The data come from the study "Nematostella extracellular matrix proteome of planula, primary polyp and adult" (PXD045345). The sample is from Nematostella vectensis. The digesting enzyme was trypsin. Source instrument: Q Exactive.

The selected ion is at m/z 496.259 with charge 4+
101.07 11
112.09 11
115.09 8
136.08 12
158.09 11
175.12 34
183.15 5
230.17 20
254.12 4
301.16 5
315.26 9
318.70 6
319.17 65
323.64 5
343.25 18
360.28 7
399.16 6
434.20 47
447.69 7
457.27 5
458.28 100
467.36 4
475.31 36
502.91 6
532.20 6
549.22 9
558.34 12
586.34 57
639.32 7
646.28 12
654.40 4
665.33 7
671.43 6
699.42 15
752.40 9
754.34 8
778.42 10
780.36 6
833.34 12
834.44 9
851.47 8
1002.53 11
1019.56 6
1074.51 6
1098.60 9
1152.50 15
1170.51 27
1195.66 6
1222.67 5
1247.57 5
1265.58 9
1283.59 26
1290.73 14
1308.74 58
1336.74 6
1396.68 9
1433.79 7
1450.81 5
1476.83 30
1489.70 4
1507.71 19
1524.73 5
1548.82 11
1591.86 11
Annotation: no ion series assigned
Interpretation: no confident match